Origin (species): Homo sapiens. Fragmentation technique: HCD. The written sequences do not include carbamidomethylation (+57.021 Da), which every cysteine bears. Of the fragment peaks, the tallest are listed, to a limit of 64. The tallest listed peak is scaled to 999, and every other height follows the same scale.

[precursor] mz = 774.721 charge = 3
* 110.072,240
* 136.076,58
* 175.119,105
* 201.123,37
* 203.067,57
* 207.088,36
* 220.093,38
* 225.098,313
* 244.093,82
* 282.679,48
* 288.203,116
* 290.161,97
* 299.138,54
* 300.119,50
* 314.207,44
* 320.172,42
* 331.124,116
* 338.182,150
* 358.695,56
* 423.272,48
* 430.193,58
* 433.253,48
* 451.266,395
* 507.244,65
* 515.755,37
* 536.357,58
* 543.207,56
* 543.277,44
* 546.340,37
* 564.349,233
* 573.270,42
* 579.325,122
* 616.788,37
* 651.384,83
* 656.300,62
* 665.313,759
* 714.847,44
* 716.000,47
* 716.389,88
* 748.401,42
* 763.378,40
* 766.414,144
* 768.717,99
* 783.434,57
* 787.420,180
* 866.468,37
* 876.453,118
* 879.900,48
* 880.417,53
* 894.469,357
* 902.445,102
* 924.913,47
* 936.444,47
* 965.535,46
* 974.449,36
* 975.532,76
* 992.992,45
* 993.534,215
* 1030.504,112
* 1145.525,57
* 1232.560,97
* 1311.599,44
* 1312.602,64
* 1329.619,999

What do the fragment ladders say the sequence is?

The neutral mass of the precursor (m/z 774.721, 3+) is 2321.141 Da.

y ladder as read from the C-terminus, with water plus a proton (19.018) as the base:
y1 175.119: +156.101 = R
y2 288.203: +113.084 = L/I
y4 579.325: +291.122 = possibly Q + Y
y5 716.389: +137.064 = H
y6 787.420: +71.031 = A
y7 902.445: +115.025 = D
y8 1030.504: +128.059 = Q
y9 1145.525: +115.021 = D
y10 1232.560: +87.035 = S
y11 1329.619: +97.059 = P
Gap between the last y ion and the whole peptide (MH+): 992.53 = an unresolved gap

From the N-terminus, the b series, with one proton (1.007) as its origin:
b2 225.098: +224.091 = possibly H + S
b3 338.182: +113.084 = L/I
b4 451.266: +113.084 = L/I
b5 564.349: +113.083 = L/I
b6 651.384: +87.035 = S
b7 766.414: +115.030 = D
b8 894.469: +128.055 = Q
b9 993.534: +99.065 = V

Partial sequence: [gap 224.091]LLLSDQVPSDQDAH[gap 291.122]LR. I and L are not distinguished.

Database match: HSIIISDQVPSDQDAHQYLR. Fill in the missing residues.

HS accounts for the 224.091 gap (calc. 224.091).
QY accounts for the 291.122 gap (calc. 291.122).
The peptide's calculated mass is 2321.140 Da.

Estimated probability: 99%
Peaks accounted for:
m/z 110.07: imm(H)
m/z 136.08: imm(Y)
m/z 175.12: y1
m/z 201.12: int. SI
m/z 203.07: int. SD
m/z 207.09: b2-18
m/z 225.10: b2
m/z 244.09: int. DQ
m/z 282.68: b5(2+)
m/z 288.20: y2
m/z 300.12: int. PSD
m/z 314.21: int. SII
m/z 320.17: b3-18
m/z 331.12: int. SDQ
m/z 338.18: b3
m/z 358.70: y5(2+)
m/z 423.27: a4
m/z 430.19: int. SDQV
m/z 433.25: b4-18
m/z 451.27: b4
m/z 507.24: y8-17(2+)
m/z 515.76: y8(2+)
m/z 536.36: a5
m/z 543.21: int. PSDQD
m/z 546.34: b5-18
m/z 564.35: b5
m/z 573.27: y9(2+)
m/z 579.33: y4
m/z 616.79: y10(2+)
m/z 651.38: b6
m/z 656.30: y11-18(2+)
m/z 665.31: y11(2+)
m/z 714.85: y12(2+)
m/z 716.39: y5
m/z 748.40: b7-18
m/z 766.41: b7
m/z 768.72: precursor-18(3+)
m/z 787.42: y6
m/z 866.47: a8
m/z 876.45: b8-18
m/z 879.90: y15(2+)
m/z 894.47: b8
m/z 902.45: y7
m/z 936.44: b17(2+)
m/z 965.54: a9
m/z 975.53: b9-18
m/z 992.99: y17(2+)
m/z 993.53: b9
m/z 1030.50: y8
m/z 1145.53: y9
m/z 1232.56: y10
m/z 1311.60: y11-18
m/z 1312.60: y11-17
m/z 1329.62: y11